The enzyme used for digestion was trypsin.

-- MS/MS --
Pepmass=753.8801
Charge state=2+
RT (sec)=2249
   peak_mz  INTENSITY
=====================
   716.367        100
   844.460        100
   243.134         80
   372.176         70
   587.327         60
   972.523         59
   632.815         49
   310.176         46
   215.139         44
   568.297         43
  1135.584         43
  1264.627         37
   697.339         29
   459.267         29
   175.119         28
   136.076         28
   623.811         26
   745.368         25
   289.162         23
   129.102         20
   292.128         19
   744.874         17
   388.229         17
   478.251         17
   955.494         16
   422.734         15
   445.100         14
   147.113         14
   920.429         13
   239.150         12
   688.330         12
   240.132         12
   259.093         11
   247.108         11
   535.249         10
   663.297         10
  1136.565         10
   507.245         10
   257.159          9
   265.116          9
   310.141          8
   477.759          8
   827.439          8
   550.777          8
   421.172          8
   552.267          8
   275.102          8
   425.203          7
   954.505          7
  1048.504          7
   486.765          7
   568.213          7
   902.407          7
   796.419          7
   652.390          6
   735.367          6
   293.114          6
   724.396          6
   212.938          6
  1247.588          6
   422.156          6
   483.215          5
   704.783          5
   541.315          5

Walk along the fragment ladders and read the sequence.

The uncharged mass of the precursor at m/z 753.8801 (2+) is 1505.746 Da.

y series from the C-terminal end, starting value H2O + H+ (19.018):
y1 175.119: +156.101 = R
y2 289.162: +114.043 = N
y3 388.229: +99.067 = V
y4 459.267: +71.038 = A
y5 587.327: +128.060 = Q
y6 716.367: +129.040 = E
y7 844.460: +128.093 = K
y8 972.523: +128.063 = Q
y9 1135.584: +163.061 = Y
y10 1264.627: +129.043 = E
Beyond the last y ion, up to the whole peptide (MH+): 242.13 = a mass that would fit E + L/I, or K + N

Start at 1.007 (a proton) and follow the b series from the N-terminus:
b2 243.134: +242.127 = a mass that would fit E + L/I, or K + N
b3 372.176: +129.042 = E
b5 663.297: +291.121 = a mass that would fit Q + Y
b7 920.429: +257.132 = a mass that would fit A + W, or E + K, or R + T
b8 1048.504: +128.075 = Q

Together the steps give <242.127>EYQKEQAVNR, with each open stretch written as its mass.

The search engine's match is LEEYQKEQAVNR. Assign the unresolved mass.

- LE: calculated 242.127, observed 242.127
Its calculated mass is 1505.747 Da, and the precursor gives 1505.746.

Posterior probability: 99%
Peaks accounted for: 716.37 y6; 844.46 y7; 243.13 b2; 372.18 b3; 587.33 y5; 972.52 y8; 632.82 y10^2; 215.14 a2; 568.30 y9^2; 1135.58 y9; 1264.63 y10; 697.34 y11^2; 459.27 y4; 175.12 y1; 136.08 immonium Y; 623.81 y10-H2O^2; 745.37 parent-NH3^2; 289.16 y2; 292.13 int. YQ; 744.87 parent-H2O^2; 388.23 y3; 478.25 y8-NH3^2; 955.49 y8-NH3; 422.73 y7^2; 920.43 b7; 688.33 y11-H2O^2; 259.09 int. EE; 663.30 b5; 257.16 int. QK; 265.12 int. EY-CO; 477.76 y8-H2O^2; 827.44 y7-NH3; 421.17 int. EYQ; 275.10 int. EY-H2O; 954.51 y8-H2O; 1048.50 b8; 486.77 y8^2; 293.11 int. EY; 422.16 int. EEY